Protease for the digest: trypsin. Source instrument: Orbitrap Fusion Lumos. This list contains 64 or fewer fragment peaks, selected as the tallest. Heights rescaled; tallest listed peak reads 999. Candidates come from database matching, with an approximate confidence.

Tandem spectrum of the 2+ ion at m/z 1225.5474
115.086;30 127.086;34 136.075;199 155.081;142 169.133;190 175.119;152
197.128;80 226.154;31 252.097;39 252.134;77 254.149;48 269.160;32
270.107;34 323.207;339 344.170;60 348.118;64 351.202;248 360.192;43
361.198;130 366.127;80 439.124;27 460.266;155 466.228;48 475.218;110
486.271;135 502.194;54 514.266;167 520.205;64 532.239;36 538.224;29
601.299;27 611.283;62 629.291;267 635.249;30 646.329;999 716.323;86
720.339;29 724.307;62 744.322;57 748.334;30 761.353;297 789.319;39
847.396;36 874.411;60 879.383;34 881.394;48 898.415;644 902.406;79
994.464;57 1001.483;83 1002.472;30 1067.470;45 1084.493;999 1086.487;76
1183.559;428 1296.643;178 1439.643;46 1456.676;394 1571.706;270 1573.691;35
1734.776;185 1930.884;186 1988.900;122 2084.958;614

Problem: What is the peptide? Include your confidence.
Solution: YSDPGPVYDC[+57.0215]LVWHDGEVWR
Posterior probability: 0.99

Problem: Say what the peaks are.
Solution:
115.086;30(?) 127.086;34(int(PG-CO)) 136.075;199(immonium Y) 155.081;142(int(PG)) 169.133;190(int(PV-CO)) 175.119;152(y1)
197.128;80(int(PV)) 226.154;31(?) 252.097;39(?) 252.134;77(int(PGP)) 254.149;48(int(GPV)) 269.160;32(?)
270.107;34(int(DPG)) 323.207;339(?) 344.170;60(y2-NH3) 348.118;64(b3-H2O) 351.202;248(int(PGPV)) 360.192;43(int(PVY))
361.198;130(y2) 366.127;80(b3) 439.124;27(int(YDC[+57.0215])) 460.266;155(y3) 466.228;48(?) 475.218;110(int(PVYD))
486.271;135(?) 502.194;54(b5-H2O) 514.266;167(int(PGPVY)) 520.205;64(b5) 532.239;36(?) 538.224;29(?)
601.299;27(?) 611.283;62(?) 629.291;267(int(PGPVYD)) 635.249;30(int(PVYDC[+57.0215])) 646.329;999(y5) 716.323;86(b7)
720.339;29(?) 724.307;62(?) 744.322;57(y6-NH3) 748.334;30(int(PVYDC[+57.0215]L)) 761.353;297(y6) 789.319;39(?)
847.396;36(?) 874.411;60(?) 879.383;34(b8) 881.394;48(y7-NH3) 898.415;644(y7) 902.406;79(?)
994.464;57(y16 2+) 1001.483;83(?) 1002.472;30(?) 1067.470;45(y8-NH3) 1084.493;999(y8) 1086.487;76(?)
1183.559;428(y9) 1296.643;178(y10) 1439.643;46(y11-NH3) 1456.676;394(y11) 1571.706;270(y12) 1573.691;35(?)
1734.776;185(y13) 1930.884;186(y15) 1988.900;122(?) 2084.958;614(y17)

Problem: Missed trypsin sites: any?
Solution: Missed cleavages: none.